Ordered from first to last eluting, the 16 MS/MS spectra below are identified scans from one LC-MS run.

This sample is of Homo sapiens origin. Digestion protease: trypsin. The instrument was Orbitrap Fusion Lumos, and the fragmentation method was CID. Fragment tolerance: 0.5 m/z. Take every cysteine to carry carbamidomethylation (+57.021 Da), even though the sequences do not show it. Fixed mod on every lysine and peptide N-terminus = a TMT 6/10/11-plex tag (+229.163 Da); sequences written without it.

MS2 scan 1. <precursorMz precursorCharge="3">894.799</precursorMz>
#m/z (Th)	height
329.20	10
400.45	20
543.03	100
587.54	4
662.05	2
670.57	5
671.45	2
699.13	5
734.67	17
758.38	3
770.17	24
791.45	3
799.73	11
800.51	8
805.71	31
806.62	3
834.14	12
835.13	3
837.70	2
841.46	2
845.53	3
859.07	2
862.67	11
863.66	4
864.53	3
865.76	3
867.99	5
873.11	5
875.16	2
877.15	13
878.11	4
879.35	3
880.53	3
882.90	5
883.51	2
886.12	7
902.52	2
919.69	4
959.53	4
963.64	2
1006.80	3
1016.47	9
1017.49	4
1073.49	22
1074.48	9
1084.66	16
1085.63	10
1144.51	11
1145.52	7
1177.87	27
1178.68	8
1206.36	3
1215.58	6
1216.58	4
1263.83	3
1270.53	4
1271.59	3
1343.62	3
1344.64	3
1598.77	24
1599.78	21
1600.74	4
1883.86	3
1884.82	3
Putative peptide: KPDLGDPGTGAAAGGGGSSGGLDGPR
Confidence in the match: 99%
Peak identities: 543.03: b6^2+; 805.71: b13^2+; 1177.87: b23^2+; 1598.77: y20; 770.17: b12^2+; 1073.49: y13; 1599.78: y20 isotope; 400.45: b3^2+; 734.67: b11^2+; 1084.66: b6; 877.15: y22-H2O^2+; 834.14: b14^2+; 862.67: b15^2+; 799.73: y20^2+; 1144.51: y14; 1085.63: b6 isotope; 329.20: y3; 1074.48: y13 isotope; 1016.47: y12; 886.12: y22^2+; 1145.52: y14 isotope; 1215.58: y15; 670.57: b9^2+; 699.13: b10^2+; 1216.58: y15 isotope; 587.54: b1; 959.53: y11; 1017.49: y12 isotope; 919.69: b17^2+; 1343.62: y17; 758.38: y8; 1006.80: b19^2+; 845.53: y9; 1884.82: y23 isotope; 1883.86: y23; 1344.64: y17 isotope; 1206.36: b24^2+; 902.52: y10

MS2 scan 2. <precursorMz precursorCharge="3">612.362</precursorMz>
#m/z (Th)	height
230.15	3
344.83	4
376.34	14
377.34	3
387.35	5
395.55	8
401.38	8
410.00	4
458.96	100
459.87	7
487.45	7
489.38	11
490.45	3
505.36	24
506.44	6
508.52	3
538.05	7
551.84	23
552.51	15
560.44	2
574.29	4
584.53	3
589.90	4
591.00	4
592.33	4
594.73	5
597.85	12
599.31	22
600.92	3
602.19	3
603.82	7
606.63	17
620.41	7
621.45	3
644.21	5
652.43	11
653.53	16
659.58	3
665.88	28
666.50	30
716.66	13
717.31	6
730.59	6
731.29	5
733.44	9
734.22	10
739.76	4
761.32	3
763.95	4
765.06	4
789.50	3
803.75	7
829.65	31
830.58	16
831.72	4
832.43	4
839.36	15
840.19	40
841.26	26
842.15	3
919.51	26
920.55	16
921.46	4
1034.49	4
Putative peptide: KTLDGELDEK
Confidence in the match: 99%
Peak identities: 458.96: b4^2+; 665.88: b8^2+; 919.51: y6; 505.36: y2; 551.84: b6^2+; 599.31: b7-H2O^2+; 606.63: p-H2O^3+; 920.55: y6 isotope; 376.34: y1; 733.44: y4; 401.38: b3^2+; 620.41: y3; 730.59: b9^2+; 506.44: y2 isotope; 574.29: y8^2+; 1034.49: y7; 621.45: y3 isotope; 377.34: y1 isotope

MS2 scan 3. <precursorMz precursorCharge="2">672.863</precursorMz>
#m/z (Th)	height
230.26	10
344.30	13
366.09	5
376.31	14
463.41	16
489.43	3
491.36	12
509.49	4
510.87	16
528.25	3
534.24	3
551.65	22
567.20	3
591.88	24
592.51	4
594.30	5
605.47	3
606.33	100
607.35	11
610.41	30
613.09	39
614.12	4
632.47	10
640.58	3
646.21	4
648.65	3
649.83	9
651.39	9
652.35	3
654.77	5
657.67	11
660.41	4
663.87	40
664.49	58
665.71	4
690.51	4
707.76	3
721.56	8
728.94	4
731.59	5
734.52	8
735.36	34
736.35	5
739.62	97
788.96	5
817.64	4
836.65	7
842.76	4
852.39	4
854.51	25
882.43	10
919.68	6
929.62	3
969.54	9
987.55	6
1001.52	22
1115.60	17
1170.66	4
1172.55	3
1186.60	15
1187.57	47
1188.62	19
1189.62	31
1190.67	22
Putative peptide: NFDEFSK
Confidence in the match: 99%
Peak identities: 606.33: b3; 739.62: y4; 663.87: p-H2O^2+; 735.36: b4; 610.41: y3; 854.51: y5; 1001.52: y6; 463.41: y2 or a2; 376.31: y1; 344.30: b1; 491.36: b2; 607.35: b3 isotope; 882.43: b5; 969.54: b6; 736.35: b4 isotope; 592.51: y3-H2O

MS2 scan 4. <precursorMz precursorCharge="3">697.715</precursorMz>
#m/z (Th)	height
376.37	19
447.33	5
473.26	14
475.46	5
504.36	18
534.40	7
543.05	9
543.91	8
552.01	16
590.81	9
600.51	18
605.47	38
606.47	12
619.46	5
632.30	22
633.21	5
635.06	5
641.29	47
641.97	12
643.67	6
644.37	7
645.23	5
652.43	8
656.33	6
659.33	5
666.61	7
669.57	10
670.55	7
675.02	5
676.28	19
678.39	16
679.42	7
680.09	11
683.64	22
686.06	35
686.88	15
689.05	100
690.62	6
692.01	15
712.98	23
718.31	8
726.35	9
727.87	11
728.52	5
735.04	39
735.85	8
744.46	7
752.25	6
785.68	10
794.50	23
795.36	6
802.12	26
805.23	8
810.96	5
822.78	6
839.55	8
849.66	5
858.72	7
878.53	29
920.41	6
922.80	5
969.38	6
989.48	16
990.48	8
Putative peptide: GVQDSEGSPISSLTQK
Confidence in the match: 90%
Peak identities: 735.04: b13-H2O^2+; 605.47: y3; 794.50: b14^2+; 376.37: y1; 504.36: y2; 600.51: b10^2+; 989.48: b8; 552.01: y8^2+; 678.39: b12-H2O^2+; 692.01: p-H2O^3+; 606.47: y3 isotope; 785.68: b14-H2O^2+; 990.48: b8 isotope

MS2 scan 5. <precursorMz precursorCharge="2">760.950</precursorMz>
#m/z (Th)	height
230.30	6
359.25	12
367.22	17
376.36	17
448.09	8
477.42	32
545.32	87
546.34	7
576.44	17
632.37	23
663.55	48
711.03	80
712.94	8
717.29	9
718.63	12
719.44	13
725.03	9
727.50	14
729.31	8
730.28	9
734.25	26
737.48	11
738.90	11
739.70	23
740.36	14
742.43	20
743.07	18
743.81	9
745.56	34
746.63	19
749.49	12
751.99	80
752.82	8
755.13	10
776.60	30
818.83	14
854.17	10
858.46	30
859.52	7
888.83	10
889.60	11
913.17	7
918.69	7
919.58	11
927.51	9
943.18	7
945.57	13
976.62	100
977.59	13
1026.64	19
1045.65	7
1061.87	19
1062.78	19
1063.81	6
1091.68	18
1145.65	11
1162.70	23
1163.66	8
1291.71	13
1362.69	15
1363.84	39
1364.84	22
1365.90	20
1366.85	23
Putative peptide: EADSLLSVTK
Confidence in the match: 99%
Peak identities: 976.62: y7; 545.32: b3; 751.99: p-H2O^2+; 663.55: y4; 745.56: b5; 477.42: y2; 776.60: y5; 858.46: b6; 632.37: b4; 1162.70: y9; 1026.64: b8-H2O; 746.63: b5 isotope; 1091.68: y8; 376.36: y1; 576.44: y3; 727.50: b5-H2O; 977.59: y7 isotope; 945.57: b7; 359.25: b1; 889.60: y6; 1145.65: b9; 927.51: b7-H2O; 1163.66: y9 isotope; 859.52: b6 isotope

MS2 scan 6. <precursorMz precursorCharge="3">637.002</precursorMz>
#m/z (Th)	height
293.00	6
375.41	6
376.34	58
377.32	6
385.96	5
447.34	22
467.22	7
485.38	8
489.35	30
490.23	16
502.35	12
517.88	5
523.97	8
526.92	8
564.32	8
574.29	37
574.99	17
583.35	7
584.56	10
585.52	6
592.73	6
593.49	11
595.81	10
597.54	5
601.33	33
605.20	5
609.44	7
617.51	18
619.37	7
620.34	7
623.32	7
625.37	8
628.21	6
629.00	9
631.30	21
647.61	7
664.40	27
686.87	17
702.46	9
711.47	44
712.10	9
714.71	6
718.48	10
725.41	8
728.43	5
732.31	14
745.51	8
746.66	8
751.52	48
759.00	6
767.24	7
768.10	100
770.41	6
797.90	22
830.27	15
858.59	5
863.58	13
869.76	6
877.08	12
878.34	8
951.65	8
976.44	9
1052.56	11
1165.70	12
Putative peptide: FEPMELYGEHAK
Confidence in the match: 99%
Peak identities: 376.34: y1; 447.34: y2; 631.30: p-H2O^3+; 732.31: b10^2+; 863.58: b5; 584.56: y3; 702.46: y10^2+; 976.44: b6; 523.97: y7^2+; 293.00: y3^2+; 770.41: y5; 385.96: y5^2+

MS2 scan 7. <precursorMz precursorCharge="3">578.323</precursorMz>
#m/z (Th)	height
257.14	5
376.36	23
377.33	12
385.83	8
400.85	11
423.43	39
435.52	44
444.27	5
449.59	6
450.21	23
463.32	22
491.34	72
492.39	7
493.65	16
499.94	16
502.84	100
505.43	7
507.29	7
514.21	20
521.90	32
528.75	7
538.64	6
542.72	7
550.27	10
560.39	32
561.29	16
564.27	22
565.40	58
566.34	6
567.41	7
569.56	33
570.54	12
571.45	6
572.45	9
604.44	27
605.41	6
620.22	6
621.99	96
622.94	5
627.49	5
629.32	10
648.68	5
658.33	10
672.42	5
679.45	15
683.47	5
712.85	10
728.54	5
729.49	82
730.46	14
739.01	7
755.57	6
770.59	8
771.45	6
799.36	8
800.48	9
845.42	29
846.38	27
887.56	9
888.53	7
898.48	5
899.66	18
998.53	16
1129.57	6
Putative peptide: SLDIAPGDMLDK
Confidence in the match: 99%
Peak identities: 502.84: y7^2+; 621.99: b10^2+; 729.49: b5; 491.34: y2; 565.40: b9^2+; 604.44: y3; 376.36: y1; 998.53: b8; 499.94: b8^2+; 679.45: b11^2+; 730.46: b5 isotope; 658.33: b4; 572.45: p-H2O^3+; 492.39: y2 isotope; 1129.57: b9; 605.41: y3 isotope

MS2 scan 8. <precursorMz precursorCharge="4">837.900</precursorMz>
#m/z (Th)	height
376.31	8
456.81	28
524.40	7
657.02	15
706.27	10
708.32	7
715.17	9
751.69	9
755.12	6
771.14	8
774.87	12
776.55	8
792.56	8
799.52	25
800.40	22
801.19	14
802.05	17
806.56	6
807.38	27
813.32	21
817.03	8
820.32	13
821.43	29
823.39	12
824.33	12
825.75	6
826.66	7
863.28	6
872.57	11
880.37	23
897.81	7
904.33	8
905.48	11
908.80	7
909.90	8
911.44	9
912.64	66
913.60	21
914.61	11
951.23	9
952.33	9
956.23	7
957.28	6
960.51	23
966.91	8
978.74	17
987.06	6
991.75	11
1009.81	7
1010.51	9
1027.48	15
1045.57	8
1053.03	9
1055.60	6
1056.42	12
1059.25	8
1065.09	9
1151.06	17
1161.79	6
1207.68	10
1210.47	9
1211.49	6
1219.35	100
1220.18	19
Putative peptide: ALADAQIPYSAVDQACVGYVFGDSTCGQR
Confidence in the match: 90%
Peak identities: 1219.35: y22^2+; 912.64: b7; 799.52: b6; 880.37: y8; 960.51: y17^2+; 913.60: b7 isotope; 1027.48: y9; 823.39: y7; 872.57: b15^2+; 1045.57: y19^2+; 708.32: y6

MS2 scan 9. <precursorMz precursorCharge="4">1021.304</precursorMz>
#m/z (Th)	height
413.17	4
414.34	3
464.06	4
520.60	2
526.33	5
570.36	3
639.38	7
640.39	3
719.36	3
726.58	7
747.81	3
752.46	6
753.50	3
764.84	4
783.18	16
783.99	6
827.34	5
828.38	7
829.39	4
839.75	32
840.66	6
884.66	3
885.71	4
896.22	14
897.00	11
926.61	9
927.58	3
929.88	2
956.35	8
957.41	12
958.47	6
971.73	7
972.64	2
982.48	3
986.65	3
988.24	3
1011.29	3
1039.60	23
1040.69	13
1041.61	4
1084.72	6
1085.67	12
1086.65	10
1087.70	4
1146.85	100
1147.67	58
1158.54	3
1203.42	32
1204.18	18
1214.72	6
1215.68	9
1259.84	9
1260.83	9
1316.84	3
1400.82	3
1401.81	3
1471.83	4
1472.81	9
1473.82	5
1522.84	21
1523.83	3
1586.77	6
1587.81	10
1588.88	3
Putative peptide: TVLGQVVLPGEELLLPEQEDAEGPGGAVERPLSLNAR
Confidence in the match: 90%
Peak identities: 1146.85: y22^2+; 1203.42: y23^2+; 839.75: b14^2+; 1039.60: b8; 783.18: b13^2+; 896.22: y18-H2O^2+ or b15^2+; 1040.69: b8 isotope; 926.61: y8 or b7; 1259.84: y24^2+; 752.46: y7-H2O; 827.34: b6; 1400.82: b25^2+

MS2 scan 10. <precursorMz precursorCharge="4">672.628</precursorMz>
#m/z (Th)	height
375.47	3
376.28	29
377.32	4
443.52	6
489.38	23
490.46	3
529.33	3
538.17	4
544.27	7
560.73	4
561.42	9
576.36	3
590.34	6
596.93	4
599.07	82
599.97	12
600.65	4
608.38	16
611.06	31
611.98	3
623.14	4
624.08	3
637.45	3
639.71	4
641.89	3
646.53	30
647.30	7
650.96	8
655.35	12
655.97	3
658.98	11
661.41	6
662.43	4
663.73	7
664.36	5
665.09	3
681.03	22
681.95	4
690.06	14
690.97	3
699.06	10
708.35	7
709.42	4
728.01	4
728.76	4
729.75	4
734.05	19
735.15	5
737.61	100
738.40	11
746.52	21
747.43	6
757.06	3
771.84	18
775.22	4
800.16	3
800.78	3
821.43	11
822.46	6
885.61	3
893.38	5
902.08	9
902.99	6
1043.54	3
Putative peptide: GAIETYQEVASLPDVPADLLK
Confidence in the match: 90%
Peak identities: 737.61: b12-H2O^2+; 599.07: y9^2+; 611.06: b9^2+; 646.53: b10^2+ or y10-H2O^2+; 376.28: y1; 489.38: y2; 681.03: b11-H2O^2+; 746.52: b12^2+; 690.06: b11^2+ or y11-H2O^2+; 655.35: y10^2+; 699.06: y11^2+; 561.42: b8^2+; 902.08: b15^2+; 377.32: y1 isotope; 490.46: y2 isotope; 885.61: y6

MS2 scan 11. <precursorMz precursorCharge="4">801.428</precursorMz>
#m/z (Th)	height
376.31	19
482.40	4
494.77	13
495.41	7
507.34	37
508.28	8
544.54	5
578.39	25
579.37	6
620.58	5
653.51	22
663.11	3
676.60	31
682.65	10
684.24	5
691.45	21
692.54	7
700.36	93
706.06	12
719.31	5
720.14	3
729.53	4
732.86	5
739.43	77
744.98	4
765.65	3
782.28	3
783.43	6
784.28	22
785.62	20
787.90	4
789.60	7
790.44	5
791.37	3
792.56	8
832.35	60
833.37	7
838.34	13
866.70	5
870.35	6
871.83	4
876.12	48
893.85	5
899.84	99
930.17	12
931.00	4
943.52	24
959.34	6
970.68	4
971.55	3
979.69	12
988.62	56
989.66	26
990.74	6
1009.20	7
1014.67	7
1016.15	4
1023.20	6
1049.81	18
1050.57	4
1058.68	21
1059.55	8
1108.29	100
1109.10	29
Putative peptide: VDIDDHTDLAIEYEVSAVPTVLAMK
Confidence in the match: 99%
Peak identities: 1108.29: b18^2+; 988.62: y7; 507.34: y2; 989.66: y7 isotope; 578.39: y3; 784.28: b12^2+; 1058.68: b17^2+; 691.45: y4; 376.31: y1; 1049.81: b17-H2O^2+; 494.77: y7^2+; 979.69: b15^2+; 930.17: b14^2+; 508.28: y2 isotope; 692.54: y4 isotope; 579.37: y3 isotope

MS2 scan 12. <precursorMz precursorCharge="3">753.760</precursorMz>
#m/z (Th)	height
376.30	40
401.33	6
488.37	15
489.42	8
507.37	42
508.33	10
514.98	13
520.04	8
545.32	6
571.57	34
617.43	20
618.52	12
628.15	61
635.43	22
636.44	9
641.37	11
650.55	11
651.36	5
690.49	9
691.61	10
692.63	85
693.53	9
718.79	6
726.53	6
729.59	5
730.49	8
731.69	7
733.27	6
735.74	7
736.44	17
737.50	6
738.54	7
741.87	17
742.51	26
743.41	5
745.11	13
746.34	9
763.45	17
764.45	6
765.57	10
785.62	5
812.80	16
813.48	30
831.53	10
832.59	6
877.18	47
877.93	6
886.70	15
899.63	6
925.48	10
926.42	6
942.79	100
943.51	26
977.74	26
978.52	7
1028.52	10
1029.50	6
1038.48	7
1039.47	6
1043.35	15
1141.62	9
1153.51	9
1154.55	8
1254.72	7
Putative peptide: VQELEAELLELQQMK
Confidence in the match: 90%
Peak identities: 942.79: b14^2+; 692.63: b10^2+; 628.15: b9^2+; 877.18: b13^2+; 507.37: y2; 376.30: y1; 571.57: b8^2+; 635.43: y3; 617.43: y3-H2O; 763.45: y4; 514.98: b7^2+; 1028.52: b7; 508.33: y2 isotope; 1141.62: b8; 636.44: y3 isotope; 1254.72: b9; 764.45: y4 isotope; 899.63: b6; 1029.50: b7 isotope

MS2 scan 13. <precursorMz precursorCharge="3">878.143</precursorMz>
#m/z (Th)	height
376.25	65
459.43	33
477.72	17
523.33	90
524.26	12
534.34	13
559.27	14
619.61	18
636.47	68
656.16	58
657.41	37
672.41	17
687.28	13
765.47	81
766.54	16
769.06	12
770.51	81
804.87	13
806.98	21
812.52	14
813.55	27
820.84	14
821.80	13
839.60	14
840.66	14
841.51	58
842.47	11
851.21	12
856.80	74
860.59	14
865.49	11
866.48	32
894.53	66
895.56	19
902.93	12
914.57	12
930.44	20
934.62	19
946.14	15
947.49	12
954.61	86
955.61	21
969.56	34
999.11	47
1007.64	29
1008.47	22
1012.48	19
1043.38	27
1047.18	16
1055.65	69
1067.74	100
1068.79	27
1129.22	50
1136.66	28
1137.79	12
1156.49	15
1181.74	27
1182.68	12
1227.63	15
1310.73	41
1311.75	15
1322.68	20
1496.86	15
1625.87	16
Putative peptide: NEALIALLNEGEELEELM[+15.9949]K
Confidence in the match: 99%
Peak identities: 1067.74: b8; 523.33: y2; 954.61: b7; 770.51: b5; 765.47: y4; 1055.65: b17^2+; 636.47: y3; 894.53: y5; 376.25: y1; 841.51: b6; 656.16: b10^2+; 1129.22: b18^2+; 999.11: b16^2+; 1310.73: b10; 1007.64: y6; 1136.66: y7; 1068.79: b8 isotope; 1181.74: b9; 813.55: b13^2+ or a6; 1008.47: y6 isotope; 955.61: b7 isotope; 1322.68: y9; 934.62: b15^2+; 895.56: y5 isotope; 766.54: y4 isotope; 1625.87: b13; 1311.75: b10 isotope; 1496.86: b12; 534.34: b8^2+; 1182.68: b9 isotope; 1137.79: y7 isotope; 524.26: y2 isotope; 842.47: b6 isotope

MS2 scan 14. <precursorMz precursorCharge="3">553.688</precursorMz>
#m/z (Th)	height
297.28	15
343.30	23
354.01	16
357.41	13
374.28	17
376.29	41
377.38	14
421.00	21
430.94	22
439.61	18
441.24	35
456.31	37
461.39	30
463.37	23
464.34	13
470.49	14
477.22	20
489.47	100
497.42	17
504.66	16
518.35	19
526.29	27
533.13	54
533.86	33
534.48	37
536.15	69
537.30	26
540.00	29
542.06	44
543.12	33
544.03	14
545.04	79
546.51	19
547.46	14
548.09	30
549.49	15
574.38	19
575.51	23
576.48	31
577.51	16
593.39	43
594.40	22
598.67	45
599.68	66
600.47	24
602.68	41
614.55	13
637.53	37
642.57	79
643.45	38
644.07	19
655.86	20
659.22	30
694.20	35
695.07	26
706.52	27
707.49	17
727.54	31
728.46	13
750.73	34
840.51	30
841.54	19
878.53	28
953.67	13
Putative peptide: LAALELILHLAPR
Confidence in the match: 99%
Peak identities: 593.39: y5; 602.68: b9^2+; 456.31: y4; 533.86: b8^2+; 727.54: b5; 659.22: y12^2+ or b10^2+; 840.51: b6; 706.52: y6; 343.30: b1 or y3; 594.40: y5 isotope; 421.00: b6^2+; 841.54: b6 isotope; 354.01: y6^2+; 297.28: y5^2+; 728.46: b5 isotope; 953.67: b7

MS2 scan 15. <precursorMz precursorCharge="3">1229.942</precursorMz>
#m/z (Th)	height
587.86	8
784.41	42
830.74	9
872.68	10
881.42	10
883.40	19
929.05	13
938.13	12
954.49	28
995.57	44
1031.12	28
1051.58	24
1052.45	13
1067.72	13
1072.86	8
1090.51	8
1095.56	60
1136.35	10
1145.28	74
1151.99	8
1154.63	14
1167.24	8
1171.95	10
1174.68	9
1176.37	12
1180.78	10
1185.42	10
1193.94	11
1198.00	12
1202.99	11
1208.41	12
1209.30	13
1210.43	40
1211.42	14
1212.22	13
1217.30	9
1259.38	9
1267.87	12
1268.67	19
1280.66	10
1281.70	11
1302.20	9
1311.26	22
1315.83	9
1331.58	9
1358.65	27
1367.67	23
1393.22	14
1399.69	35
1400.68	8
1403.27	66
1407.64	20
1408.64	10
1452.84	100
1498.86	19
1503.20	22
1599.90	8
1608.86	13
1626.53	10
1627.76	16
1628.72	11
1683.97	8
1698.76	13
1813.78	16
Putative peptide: KMDLIDLEDETIDAEVMNSLAVTMDDFR
Confidence in the match: 99%
Peak identities: 1452.84: b22^2+; 1145.28: b16^2+; 1403.27: b21^2+; 1095.56: b15^2+; 995.57: b13^2+; 784.41: y6; 1210.43: b17^2+; 1399.69: y12; 1031.12: b14^2+; 954.49: y8; 1367.67: b20^2+; 1311.26: b19^2+; 1503.20: b23^2+; 1268.67: y11; 1498.86: y13; 883.40: y7; 1813.78: y16; 1627.76: y14; 1154.63: y10; 1698.76: y15; 938.13: b12^2+; 1267.87: b18^2+; 1628.72: y14 isotope; 1626.53: b25^2+; 1136.35: b16-H2O^2+ or y20^2+; 1174.68: b6; 1302.20: b19-H2O^2+; 1683.97: b26^2+; 1400.68: y12 isotope; 587.86: b6^2+

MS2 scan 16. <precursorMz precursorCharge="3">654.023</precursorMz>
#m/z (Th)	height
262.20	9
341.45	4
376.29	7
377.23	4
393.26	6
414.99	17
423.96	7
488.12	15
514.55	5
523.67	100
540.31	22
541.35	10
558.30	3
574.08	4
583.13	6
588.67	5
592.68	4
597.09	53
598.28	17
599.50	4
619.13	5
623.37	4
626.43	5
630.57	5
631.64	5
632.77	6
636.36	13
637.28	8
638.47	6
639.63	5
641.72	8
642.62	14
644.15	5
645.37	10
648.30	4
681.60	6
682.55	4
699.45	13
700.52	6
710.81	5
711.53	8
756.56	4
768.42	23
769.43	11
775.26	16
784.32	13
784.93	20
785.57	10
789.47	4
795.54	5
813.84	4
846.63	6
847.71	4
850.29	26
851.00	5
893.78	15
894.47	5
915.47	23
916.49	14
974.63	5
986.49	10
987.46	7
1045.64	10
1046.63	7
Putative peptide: LGVVTFQAFIDFMSR
Confidence in the match: 99%
Peak identities: 523.67: b8^2+; 597.09: b9^2+; 850.29: b13^2+; 915.47: y7; 768.42: y6; 540.31: y4; 784.93: b12^2+; 893.78: b14^2+; 488.12: b7^2+; 916.49: y7 isotope; 699.45: b5; 769.43: y6 isotope; 1045.64: b8; 986.49: y8; 541.35: y4 isotope; 262.20: y2; 1046.63: b8 isotope; 987.46: y8 isotope; 393.26: y3; 700.52: b5 isotope; 846.63: b6; 974.63: b7; 847.71: b6 isotope